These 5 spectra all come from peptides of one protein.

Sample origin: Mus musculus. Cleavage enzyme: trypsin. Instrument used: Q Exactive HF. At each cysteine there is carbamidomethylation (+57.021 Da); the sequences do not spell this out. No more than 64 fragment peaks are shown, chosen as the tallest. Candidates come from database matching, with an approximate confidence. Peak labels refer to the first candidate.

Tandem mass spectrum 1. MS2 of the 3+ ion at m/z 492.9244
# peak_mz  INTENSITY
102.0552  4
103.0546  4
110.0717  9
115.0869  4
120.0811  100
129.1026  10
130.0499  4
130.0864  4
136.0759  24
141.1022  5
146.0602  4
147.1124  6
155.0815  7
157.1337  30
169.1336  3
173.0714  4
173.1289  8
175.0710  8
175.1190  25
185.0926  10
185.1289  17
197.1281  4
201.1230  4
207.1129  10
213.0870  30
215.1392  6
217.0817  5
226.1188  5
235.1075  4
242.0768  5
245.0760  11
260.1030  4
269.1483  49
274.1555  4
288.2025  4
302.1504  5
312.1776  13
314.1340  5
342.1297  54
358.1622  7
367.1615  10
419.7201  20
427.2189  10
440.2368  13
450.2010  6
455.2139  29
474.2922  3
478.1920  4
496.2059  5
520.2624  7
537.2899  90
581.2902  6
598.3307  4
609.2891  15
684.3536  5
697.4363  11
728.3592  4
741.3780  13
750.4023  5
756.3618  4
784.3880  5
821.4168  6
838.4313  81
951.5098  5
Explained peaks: 102.0552 (E immonium), 110.0717 (H immonium), 120.0811 (F immonium), 155.0815 (int. PG), 157.1337 (a2+), 175.1190 (y1+), 185.0926 (int. PD-CO), 185.1289 (b2+), 213.0870 (int. PD), 217.0817 (int. DE-CO), 226.1188 (int. PQ), 245.0760 (int. DE), 269.1483 (y4++), 302.1504 (int. PGF), 312.1776 (y2+), 342.1297 (int. PDE), 358.1622 (int. DEL), 419.7201 (y7++), 440.2368 (y3+), 455.2139 (int. PDEL), 520.2624 (y4-NH3+), 537.2899 (y4+), 609.2891 (int. PDELPG), 684.3536 (y5+), 741.3780 (y6+), 838.4313 (y7+), 951.5098 (y8+)
Top candidate: LAPDELPGFPQHR
Probability: 0.99

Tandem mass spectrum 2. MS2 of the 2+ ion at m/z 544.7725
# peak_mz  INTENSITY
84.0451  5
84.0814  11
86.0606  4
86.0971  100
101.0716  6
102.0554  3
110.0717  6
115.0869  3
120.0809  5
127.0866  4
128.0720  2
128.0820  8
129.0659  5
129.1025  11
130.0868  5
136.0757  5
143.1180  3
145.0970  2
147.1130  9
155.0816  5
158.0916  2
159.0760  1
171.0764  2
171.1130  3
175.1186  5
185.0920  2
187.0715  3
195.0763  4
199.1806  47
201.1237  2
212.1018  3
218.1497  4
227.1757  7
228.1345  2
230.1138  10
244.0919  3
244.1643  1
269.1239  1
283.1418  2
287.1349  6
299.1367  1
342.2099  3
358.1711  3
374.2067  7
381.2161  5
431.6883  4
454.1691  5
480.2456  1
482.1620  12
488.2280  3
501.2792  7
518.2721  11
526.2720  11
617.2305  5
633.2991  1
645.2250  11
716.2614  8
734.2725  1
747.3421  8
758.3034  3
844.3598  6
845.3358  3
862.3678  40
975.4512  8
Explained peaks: 84.0814 (K-NH3 immonium), 86.0971 (L/I immonium), 110.0717 (H immonium), 129.1025 (y1-H2O+), 130.0868 (y1-NH3+), 136.0757 (Y immonium), 147.1130 (y1+), 199.1806 (a2+), 201.1237 (y2-NH3+), 218.1497 (y2+), 227.1757 (b2+), 381.2161 (y3+), 431.6883 (y7++), 482.1620 (int. DNDH), 488.2280 (y8++), 518.2721 (y4+), 633.2991 (y5+), 747.3421 (y6+), 844.3598 (y7-H2O+), 845.3358 (y7-NH3+), 862.3678 (y7+), 975.4512 (y8+)
Top candidate: LIDNDHYAK
Probability: 0.99

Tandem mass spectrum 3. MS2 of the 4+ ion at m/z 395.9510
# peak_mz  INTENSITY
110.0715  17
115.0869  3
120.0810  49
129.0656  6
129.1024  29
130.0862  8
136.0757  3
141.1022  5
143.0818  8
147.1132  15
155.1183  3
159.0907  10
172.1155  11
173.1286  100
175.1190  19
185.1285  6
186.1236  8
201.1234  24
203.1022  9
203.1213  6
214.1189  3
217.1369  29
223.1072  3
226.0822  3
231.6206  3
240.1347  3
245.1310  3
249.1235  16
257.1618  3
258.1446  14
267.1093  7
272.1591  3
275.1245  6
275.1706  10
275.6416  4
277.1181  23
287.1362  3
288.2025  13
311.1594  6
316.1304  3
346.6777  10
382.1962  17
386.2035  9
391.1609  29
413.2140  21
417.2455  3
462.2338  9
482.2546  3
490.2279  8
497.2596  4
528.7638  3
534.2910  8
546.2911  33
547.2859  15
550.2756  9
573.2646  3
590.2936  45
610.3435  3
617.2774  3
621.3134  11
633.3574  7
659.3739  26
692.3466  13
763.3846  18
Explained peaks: 110.0715 (H immonium), 115.0869 (int. AA-CO), 120.0810 (F immonium), 129.1024 (y1-H2O+), 130.0862 (y1-NH3+), 143.0818 (int. AA), 147.1132 (y1+), 173.1286 (int. SL-CO), 185.1285 (int. LA), 186.1236 (int. NV-CO), 201.1234 (int. SL), 214.1189 (int. NV), 249.1235 (a2+), 258.1446 (y2-H2O+), 267.1093 (int. HE), 272.1591 (int. SLA), 275.1245 (int. HH), 275.6416 (y4++), 277.1181 (b2+), 311.1594 (y5++), 346.6777 (y6++), 382.1962 (y7++), 391.1609 (b3+), 413.2140 (y3+), 462.2338 (a4+), 482.2546 (y9++), 490.2279 (b4+), 546.2911 (y10++), 550.2756 (y4+), 621.3134 (y5+), 692.3466 (y6+), 763.3846 (y7+)
Top candidate: FENVQSLAAAHHEK
Probability: 0.99

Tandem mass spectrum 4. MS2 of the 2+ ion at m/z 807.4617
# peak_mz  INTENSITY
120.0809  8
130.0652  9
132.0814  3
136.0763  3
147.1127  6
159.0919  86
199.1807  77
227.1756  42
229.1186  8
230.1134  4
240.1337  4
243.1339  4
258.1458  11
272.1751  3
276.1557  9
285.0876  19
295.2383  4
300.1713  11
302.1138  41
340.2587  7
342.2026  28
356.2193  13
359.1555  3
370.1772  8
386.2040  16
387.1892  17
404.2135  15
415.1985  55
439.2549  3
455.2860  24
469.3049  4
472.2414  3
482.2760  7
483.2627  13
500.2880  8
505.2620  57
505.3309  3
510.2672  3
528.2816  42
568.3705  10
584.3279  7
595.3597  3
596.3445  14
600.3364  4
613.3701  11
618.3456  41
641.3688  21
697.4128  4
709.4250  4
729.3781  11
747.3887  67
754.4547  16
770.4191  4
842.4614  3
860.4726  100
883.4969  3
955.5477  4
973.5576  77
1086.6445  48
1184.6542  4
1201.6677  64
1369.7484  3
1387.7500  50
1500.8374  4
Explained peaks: 147.1127 (y1+), 159.0919 (W immonium), 199.1807 (a2+), 227.1756 (b2+), 229.1186 (int. DL), 230.1134 (int. TQ), 243.1339 (int. LE), 258.1458 (y2-H2O+), 272.1751 (int. LW-CO), 276.1557 (y2+), 300.1713 (int. LW), 302.1138 (int. WD), 340.2587 (int. LLL), 342.2026 (int. DLL), 356.2193 (int. LLE), 359.1555 (int. TQE), 386.2040 (y3-H2O+), 387.1892 (y3-NH3+), 404.2135 (y3+), 415.1985 (int. LWD), 455.2860 (int. DLLL), 469.3049 (int. LLLE), 472.2414 (int. ELTQ), 500.2880 (a4+), 505.2620 (y4+), 510.2672 (b4-H2O+), 528.2816 (b4+), 600.3364 (y5-H2O+), 613.3701 (a5+), 618.3456 (y5+), 641.3688 (b5+), 729.3781 (y6-H2O+), 747.3887 (y6+), 754.4547 (b6+), 842.4614 (y7-H2O+), 860.4726 (y7+), 955.5477 (y8-H2O+), 973.5576 (y8+), 1086.6445 (y9+), 1201.6677 (y10+), 1369.7484 (y11-H2O+), 1387.7500 (y11+), 1500.8374 (y12+)
Top candidate: LLWDLLLELTQEK
Probability: 0.99

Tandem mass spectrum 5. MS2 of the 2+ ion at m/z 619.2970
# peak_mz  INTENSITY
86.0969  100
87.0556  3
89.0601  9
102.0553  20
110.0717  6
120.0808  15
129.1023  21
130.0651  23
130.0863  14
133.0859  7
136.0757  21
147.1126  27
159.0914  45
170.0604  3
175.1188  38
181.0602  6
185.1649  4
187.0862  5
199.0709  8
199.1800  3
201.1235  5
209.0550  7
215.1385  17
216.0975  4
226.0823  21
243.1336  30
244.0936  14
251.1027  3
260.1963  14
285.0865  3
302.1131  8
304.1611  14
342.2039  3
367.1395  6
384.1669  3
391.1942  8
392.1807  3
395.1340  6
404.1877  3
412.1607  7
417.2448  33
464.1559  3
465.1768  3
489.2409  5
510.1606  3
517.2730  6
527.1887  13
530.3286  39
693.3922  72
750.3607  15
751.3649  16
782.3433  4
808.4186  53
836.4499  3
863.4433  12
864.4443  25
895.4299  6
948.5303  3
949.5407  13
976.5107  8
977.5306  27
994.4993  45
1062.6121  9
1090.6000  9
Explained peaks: 86.0969 (L/I immonium), 87.0556 (N immonium), 102.0553 (a1+), 136.0757 (Y immonium), 159.0914 (W immonium), 175.1188 (y1+), 215.1385 (int. LE-CO), 216.0975 (a2+), 226.0823 (b2-H2O+), 243.1336 (int. LE), 244.0936 (b2+), 302.1131 (int. WD), 304.1611 (y2+), 392.1807 (int. DYL), 412.1607 (b3-H2O+), 417.2448 (y3+), 465.1768 (int. WDY), 489.2409 (y7-NH3++), 527.1887 (b4-H2O+), 530.3286 (y4+), 693.3922 (y5+), 808.4186 (y6+), 994.4993 (y7+)
Top candidate: ENWDYLLER
Probability: 0.99

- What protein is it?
  Spectrin alpha chain, erythrocytic 1 (Spta1, P08032).